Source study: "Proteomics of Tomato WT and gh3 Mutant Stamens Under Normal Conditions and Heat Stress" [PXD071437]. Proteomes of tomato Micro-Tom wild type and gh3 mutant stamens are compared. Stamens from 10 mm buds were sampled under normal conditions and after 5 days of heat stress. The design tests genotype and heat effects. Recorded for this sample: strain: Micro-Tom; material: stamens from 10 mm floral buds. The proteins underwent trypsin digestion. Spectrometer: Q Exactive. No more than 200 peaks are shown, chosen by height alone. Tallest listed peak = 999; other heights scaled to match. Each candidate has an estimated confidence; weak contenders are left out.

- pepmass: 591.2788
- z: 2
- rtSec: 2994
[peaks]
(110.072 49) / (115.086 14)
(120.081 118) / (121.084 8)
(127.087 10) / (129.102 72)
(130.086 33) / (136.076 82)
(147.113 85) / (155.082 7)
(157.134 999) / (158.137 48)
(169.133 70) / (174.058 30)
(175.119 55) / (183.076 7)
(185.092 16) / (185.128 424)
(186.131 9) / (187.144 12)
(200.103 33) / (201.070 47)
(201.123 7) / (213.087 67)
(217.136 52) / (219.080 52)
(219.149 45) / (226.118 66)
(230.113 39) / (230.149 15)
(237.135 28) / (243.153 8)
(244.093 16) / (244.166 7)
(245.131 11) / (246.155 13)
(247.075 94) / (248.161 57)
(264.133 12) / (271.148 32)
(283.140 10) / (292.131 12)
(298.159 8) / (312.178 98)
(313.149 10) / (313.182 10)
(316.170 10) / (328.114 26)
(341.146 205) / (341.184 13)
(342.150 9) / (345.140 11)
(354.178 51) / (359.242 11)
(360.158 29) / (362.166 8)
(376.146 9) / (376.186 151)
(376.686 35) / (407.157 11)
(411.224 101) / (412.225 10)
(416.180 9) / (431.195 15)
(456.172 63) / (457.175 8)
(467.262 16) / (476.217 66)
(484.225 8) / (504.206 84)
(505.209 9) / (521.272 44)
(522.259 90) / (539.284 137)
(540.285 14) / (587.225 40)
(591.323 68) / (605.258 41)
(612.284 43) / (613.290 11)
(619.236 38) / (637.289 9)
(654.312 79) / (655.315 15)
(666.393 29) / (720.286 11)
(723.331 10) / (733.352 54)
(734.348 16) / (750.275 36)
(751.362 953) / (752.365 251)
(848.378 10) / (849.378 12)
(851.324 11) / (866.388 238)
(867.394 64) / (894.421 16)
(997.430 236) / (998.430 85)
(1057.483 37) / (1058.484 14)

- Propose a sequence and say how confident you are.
  - ALMDPDQYTK, 99%

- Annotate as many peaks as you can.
  157.134: a2; 751.362: y6; 185.128: b2; 752.365: y6 iso1; 866.388: y7; 997.430: y8; 341.146: int(PDQ); 376.186: y6++; 539.284: y4; 411.224: y3; 247.075: int(MD); 522.259: y4-NH3; 998.430: y8 iso1; 147.113: y1; 504.206: int(PDQY); 136.076: immonium Y; 654.312: y5; 129.102: y1-H2O; 213.087: int(DP); 867.394: y7 iso1; 456.172: int(DPDQ); 248.161: y2; 733.352: y6-H2O; 217.136: int(LM-CO); 219.080: int(MD-CO); 158.137: a2 iso1; 521.272: y4-H2O; 605.258: int(PDQYT); 376.686: y6++ iso1; 130.086: y1-NH3; 360.158: int(LMD); 328.114: int(DPD); 185.092: int(DP-CO); 244.093: int(DQ); 230.149: y2-H2O; 655.315: y5 iso1; 431.195: b4; 540.285: y4 iso1; 292.131: int(QY); 264.133: int(QY-CO); 245.131: int(LM); 407.157: int(DQY); 848.378: y7-H2O; 316.170: b3; 412.225: y3 iso1; 637.289: y5-NH3; 505.209: int(PDQY) iso1; 342.150: int(PDQ) iso1; 186.131: b2 iso1; 457.175: int(DPDQ) iso1; 298.159: b3-H2O

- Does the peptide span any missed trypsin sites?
  Count: 0.

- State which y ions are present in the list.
  y1, y2, y3, y4, y5, y6, y7 and y8.

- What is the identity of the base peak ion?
  The ion a2 accounts for m/z 157.134: the first 2 residues (AL), charge 1+, minus CO.